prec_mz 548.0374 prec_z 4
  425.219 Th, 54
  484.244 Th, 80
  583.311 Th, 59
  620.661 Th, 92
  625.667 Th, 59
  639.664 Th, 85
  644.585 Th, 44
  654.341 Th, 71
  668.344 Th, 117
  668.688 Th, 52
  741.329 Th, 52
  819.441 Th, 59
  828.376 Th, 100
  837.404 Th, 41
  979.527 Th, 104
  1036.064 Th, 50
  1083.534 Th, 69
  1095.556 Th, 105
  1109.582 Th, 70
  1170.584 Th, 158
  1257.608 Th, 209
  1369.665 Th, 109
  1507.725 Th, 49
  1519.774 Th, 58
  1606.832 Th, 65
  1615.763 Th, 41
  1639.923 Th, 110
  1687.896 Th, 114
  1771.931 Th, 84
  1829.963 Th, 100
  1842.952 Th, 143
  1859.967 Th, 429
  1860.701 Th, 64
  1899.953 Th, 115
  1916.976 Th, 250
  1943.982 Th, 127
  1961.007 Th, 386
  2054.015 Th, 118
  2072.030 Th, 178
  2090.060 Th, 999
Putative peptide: VETPRVHISSVRSGYSTARS (confidence 99%)
PTMs: none
Calculated mass: 2188.1349 Da
Mass error: -6.6 ppm
Explained intensity: 62%
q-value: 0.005
Source protein: Neurofilament light polypeptide (Nefl, P19527)
Interpreted peaks: 484.24 [int ETPR] | 583.31 [b5] | 620.66 [y17+++] | 654.34 [y18+++] | 819.44 [b7] | 828.38 [y8] | 1083.53 [y10] | 1170.58 [y11] | 1257.61 [y12] | 1507.73 [y14] | 1606.83 [y15] | 1842.95 [y17-NH3] | 1859.97 [y17] | 1943.98 [y18-NH3] | 1961.01 [y18] | 2072.03 [y19-H2O] | 2090.06 [y19]

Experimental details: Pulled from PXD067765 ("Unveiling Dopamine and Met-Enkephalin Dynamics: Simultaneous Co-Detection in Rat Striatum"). The sample derives from Rattus norvegicus. Conditions of this sample: material: striatal slice releasate; extract: C18 microbead capture. No protease digestion was performed before the peptides were measured. The instrument used was timsTOF Pro 2.